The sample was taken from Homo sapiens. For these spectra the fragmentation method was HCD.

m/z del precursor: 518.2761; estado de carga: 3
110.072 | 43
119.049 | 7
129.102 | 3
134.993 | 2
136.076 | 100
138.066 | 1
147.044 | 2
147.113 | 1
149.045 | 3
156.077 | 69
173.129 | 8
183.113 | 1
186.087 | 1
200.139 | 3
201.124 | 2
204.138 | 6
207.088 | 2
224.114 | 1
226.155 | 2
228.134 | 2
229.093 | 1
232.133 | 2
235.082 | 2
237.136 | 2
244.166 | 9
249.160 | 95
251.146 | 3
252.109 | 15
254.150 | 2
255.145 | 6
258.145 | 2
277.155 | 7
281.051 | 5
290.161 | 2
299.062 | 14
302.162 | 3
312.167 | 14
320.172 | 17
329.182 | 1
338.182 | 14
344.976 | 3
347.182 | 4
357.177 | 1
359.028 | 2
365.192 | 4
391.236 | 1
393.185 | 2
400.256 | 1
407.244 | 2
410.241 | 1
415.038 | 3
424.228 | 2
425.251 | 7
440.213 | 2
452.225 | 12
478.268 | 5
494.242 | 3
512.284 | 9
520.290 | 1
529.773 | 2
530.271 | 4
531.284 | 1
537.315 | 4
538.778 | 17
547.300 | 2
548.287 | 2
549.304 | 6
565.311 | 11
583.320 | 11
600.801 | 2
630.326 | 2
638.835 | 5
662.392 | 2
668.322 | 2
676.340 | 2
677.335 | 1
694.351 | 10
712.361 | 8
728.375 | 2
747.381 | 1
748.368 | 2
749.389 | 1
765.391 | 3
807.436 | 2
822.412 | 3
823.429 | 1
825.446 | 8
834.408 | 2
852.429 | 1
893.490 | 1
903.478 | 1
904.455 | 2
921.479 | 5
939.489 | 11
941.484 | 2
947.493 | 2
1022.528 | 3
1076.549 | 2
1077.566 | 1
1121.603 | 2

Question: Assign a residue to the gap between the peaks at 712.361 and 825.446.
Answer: Gap 113.085: leucine or isoleucine (L/I), residue mass 113.084.

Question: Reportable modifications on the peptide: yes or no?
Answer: None.

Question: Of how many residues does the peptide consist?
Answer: A total of 14 residues.

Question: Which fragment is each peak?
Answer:
y1	156.08
y2	255.15
y3	312.17
y4	425.25
y5	512.28
y6	583.32
y7	712.36
y8	825.45
y9	939.49
y10	1076.55
y10^2	538.78
y12^2	638.84
b2	277.16
b6	728.38
y1-H2O	138.07
y2-H2O	237.14
y6-H2O	565.31
y7-H2O	694.35
y8-H2O	807.44
y9-H2O	921.48
y10-H2O^2	529.77
y12-NH3^2	630.33
a2	249.16
int(IS-CO)	173.13
int(IS-H2O)	183.11
int(NL-CO)	200.14
int(IS)	201.12
int(HN-CO)	224.11
int(NL)	228.13
int(HN)	252.11
int(SLG)	258.15
int(SIH-H2O)	320.17
int(ASLG)	329.18
int(SIH)	338.18
int(NLE)	357.18
int(IHN)	365.19
int(SIHN)	452.23
Imm-H	110.07
Imm-Y	136.08

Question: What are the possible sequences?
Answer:
  YISIHNLEASLGVH - 99%

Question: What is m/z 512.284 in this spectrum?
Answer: You are looking at y5 at m/z 512.284, which corresponds to the last 5 residues (SLGVH), charge 1+.

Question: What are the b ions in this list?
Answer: b2 and b6.